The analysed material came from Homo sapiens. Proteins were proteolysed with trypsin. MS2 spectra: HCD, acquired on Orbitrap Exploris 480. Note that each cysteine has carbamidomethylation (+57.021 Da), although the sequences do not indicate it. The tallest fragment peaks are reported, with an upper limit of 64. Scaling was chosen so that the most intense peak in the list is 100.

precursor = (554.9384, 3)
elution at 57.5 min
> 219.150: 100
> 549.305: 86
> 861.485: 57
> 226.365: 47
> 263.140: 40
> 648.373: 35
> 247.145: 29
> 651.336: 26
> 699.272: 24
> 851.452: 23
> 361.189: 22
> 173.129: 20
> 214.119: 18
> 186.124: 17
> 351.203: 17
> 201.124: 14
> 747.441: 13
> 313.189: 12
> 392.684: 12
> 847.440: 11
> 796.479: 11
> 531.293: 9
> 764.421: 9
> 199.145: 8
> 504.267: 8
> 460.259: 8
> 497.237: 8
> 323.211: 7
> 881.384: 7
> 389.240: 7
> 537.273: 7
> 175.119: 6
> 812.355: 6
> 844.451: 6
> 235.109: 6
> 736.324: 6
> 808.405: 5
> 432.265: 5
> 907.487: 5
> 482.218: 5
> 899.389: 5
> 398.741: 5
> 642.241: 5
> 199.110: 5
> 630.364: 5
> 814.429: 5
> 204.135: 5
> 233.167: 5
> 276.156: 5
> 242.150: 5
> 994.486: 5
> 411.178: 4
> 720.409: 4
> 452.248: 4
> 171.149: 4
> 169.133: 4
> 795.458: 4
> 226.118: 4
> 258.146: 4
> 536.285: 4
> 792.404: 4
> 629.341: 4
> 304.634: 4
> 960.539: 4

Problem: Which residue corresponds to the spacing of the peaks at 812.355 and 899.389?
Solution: The match is serine (S): gap 87.034, residue mass 87.032.

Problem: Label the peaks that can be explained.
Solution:
ion	m/z
y(2)	276.156
y(3)	389.240
y(4)	504.267
y(5)	651.336
y(6)	764.421
y(7)	851.452
b(3)	411.178
b(4)	482.218
b(6)	699.272
b(7)	812.355
b(8)	899.389
y(2)-18	258.146
b(8)-18	881.384

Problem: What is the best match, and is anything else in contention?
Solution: {"CLHACGISLFDLEK": "99%"}
Another precursor seems to contribute: FVNVVPTFGK/2 at m/z 554.31, with y(2) 204.135, b(2) 247.145, y(3) 351.203, b(3) 361.189, y(4) 452.248, b(4) 460.259, y(5) 549.305, y(6) 648.373, y(7) 747.441, y(8) 861.485